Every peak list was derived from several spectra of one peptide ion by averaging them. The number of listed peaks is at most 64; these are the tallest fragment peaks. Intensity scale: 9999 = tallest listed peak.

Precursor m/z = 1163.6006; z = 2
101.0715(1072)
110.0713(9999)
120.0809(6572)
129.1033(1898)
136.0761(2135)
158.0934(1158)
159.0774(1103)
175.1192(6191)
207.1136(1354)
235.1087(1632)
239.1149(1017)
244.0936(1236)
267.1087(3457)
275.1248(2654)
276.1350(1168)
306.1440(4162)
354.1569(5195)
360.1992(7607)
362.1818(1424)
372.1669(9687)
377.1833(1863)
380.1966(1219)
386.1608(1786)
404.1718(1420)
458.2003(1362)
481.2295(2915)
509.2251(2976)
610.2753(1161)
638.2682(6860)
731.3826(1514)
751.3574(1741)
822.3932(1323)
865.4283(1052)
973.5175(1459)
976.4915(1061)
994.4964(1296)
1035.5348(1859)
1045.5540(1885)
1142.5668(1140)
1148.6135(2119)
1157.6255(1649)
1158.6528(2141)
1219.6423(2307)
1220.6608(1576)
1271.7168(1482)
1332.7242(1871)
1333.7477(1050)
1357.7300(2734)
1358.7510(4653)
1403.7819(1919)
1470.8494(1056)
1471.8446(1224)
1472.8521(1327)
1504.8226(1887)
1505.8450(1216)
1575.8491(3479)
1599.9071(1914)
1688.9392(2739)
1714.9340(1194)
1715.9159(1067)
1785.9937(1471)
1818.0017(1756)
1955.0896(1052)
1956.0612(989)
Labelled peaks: 175.1192 [y1 +R]; 360.1992 [y3 +AN]; 865.4283 [y8]; 1035.5348 [y10 +GL]; 1148.6135 [y11 +L]; 1219.6423 [y12 +A]; 1332.7242 [y13 +I]; 1403.7819 [y14 +A]; 1504.8226 [y15 +T]; 1575.8491 [y16 +A]; 1688.9392 [y17 +I]; 1818.0017 [y18 +E]; 1955.0896 [y19 +H]; 235.1087 [b2 +SF]; 372.1669 [b3 +H]; 509.2251 [b4 +H]; 638.2682 [b5 +E]; 751.3574 [b6 +I]; 822.3932 [b7 +A]; 994.4964 [b9 +TA]; 731.3826 [b14^2+]; 158.0934 [y1-NH3]; 458.2003 [y4-NH3]; 354.1569 [b3-H2O]; 976.4915 [b9-H2O]; 207.1136 [a2]; 481.2295 [a4]; 610.2753 [a5]; 239.1149 [int. HE-CO]; 267.1087 [int. HE]; 275.1248 [int. HH]; 362.1818 [int. HEI-H2O]; 380.1966 [int. HEI]; 386.1608 [int. HHE-H2O]; 404.1718 [int. HHE]; 110.0713 [Imm-H]; 120.0809 [Imm-F]; 1220.6608 [y12 13C]; 1333.7477 [y13 13C]; 1505.8450 [y15 13C]; 1956.0612 [y19 13C]
Putative peptide: SFHHEIATAIALGLFGSVDANR - 0.99
Modifications: none
Elemental formula: C104H160N30O31
Explained intensity: 73%
Backbone bonds with an ion: 14 of 21
Source protein: Xylose isomerase (xylA, P00944)
Position in protein: 278-299
Order taken from the database: S1-F2, G13-L14, F15-D19, A20-N21

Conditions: Species sampled: Escherichia coli. Tandem mass spectra were obtained by HCD.